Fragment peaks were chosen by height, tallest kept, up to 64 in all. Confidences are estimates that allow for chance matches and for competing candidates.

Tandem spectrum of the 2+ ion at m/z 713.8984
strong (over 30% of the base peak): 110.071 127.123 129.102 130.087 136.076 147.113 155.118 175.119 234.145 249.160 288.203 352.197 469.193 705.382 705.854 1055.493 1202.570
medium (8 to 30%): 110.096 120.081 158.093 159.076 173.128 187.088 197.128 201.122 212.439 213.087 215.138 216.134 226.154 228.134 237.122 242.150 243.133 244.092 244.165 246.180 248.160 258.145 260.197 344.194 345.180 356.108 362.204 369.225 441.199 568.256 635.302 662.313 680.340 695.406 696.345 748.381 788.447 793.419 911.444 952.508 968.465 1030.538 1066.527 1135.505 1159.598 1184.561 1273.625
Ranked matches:
#1 [+26.0157]-KLEAQVQELQSK (0.50)
#2 another sequence or form (0.50)
Annotation:
127.123	a1
129.102	y1-18
130.087	y1-17
147.113	y1
155.118	b1
216.134	y2-18
234.145	y2
344.194	y3-18
345.180	y3-17
362.204	y3
695.406	b6
705.382	parent-17^2
952.508	b8
1030.538	y9
1159.598	y10

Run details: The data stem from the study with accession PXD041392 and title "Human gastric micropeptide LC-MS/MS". Sampled organism(s): Homo sapiens. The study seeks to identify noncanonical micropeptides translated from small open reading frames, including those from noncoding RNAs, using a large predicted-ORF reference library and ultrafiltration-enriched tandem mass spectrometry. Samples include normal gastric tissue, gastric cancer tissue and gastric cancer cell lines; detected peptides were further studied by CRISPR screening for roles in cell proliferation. Sample conditions: extract: 3-10 kDa ultrafiltration fraction. Protein digestion was performed with trypsin. For these measurements the instrument was Orbitrap Fusion Lumos and fragmentation was done by HCD.